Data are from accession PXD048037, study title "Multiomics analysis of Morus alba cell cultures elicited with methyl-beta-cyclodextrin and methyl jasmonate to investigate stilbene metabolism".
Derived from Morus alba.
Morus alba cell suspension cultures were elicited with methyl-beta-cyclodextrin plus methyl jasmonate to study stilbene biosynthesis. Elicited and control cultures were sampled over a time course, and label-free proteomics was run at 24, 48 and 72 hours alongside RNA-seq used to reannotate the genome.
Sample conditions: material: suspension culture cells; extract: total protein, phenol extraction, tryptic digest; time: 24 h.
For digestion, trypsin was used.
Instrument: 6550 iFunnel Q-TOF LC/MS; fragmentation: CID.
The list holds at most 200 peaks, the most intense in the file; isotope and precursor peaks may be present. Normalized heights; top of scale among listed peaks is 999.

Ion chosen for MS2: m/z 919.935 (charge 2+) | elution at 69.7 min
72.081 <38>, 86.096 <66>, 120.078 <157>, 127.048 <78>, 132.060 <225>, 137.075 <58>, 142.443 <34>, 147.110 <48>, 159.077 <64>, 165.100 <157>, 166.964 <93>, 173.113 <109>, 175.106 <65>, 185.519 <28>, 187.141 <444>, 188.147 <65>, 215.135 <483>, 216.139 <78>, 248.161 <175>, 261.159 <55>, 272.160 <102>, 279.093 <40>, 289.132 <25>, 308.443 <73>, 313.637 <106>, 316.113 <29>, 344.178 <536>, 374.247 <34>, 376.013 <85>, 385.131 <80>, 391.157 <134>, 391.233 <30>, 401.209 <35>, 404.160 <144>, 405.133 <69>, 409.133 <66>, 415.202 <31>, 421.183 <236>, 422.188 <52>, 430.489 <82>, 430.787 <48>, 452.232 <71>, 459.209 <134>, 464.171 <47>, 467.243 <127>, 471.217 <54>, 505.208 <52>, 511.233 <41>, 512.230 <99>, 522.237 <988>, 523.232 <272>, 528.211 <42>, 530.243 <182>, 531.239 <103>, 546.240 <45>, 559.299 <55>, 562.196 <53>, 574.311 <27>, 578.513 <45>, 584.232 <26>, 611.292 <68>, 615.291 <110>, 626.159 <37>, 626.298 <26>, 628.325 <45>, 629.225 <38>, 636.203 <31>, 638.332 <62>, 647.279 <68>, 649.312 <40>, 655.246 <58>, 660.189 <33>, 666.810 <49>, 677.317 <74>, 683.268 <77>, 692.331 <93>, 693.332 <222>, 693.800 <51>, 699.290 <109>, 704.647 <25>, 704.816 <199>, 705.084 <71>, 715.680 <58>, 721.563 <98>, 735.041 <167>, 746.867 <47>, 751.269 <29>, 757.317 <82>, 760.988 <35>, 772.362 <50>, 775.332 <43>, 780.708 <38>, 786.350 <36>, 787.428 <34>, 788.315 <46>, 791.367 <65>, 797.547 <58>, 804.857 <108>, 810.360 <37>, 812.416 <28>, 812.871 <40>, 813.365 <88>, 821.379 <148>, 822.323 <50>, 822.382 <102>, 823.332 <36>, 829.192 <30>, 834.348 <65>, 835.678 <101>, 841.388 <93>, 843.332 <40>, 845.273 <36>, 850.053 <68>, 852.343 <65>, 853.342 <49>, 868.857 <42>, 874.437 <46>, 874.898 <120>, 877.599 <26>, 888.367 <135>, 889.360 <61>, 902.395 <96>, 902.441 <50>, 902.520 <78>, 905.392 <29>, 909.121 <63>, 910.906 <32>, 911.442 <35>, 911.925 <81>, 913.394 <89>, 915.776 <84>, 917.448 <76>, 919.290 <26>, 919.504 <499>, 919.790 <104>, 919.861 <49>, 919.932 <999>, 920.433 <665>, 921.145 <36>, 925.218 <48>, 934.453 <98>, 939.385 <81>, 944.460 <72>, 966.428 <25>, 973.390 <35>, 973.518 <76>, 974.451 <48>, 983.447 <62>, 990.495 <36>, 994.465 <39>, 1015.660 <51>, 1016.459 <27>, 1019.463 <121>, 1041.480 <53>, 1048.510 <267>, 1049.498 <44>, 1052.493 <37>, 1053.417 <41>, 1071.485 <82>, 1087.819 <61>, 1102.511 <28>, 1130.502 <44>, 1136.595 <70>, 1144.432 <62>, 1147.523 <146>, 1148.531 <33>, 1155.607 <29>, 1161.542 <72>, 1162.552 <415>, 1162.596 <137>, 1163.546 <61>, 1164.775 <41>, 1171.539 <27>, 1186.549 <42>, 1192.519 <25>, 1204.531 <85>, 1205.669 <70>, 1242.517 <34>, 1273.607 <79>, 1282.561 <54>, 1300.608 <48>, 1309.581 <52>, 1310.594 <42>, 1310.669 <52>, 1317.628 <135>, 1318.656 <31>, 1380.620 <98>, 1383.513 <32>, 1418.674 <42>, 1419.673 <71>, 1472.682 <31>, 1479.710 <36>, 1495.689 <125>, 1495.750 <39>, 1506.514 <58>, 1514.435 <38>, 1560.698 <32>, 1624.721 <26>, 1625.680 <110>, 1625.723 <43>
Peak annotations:
86.10	imm L/I
120.08	imm F
147.11	y1
187.14	a2
188.15	a2 isotope
215.14	b2
216.14	b2 isotope
261.16	y2
272.16	GIT internal
316.11	EDA internal
344.18	b3
404.16	y3-NH3
421.18	y3
422.19	y3 isotope
459.21	b4
471.22	NNLE internal
505.21	y4-NH3
512.23	b5-H2O
522.24	y4
530.24	b5
677.32	b6
692.33	y6
791.37	b7
812.87	y14++
821.38	y7
822.38	y7 isotope
888.37	b8-NH3
905.39	b8
917.45	y8-NH3
919.93	p++
920.43	p++ isotope
934.45	y8
1048.51	y9
1130.50	b10-NH3
1147.52	b10
1148.53	b10 isotope
1162.55	y10
1163.55	y10 isotope
1186.55	b11-H2O
1204.53	b11
1300.61	b12-NH3
1317.63	b12
1418.67	b13
1419.67	b13 isotope
1495.69	y13
1560.70	b14-H2O
1624.72	y14
1625.72	y14 isotope
Top candidate: TLEDAFNNLEGITC(cam)NK (99%)
Modified residues: carbamidomethylation on C14; Formula: C77H123N21O29S; Monoisotopic mass: 1837.8516 Da; Intensity explained: 45%; Cleavages seen: 14 of 15; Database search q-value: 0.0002; Measured neutral mass: 1837.855 Da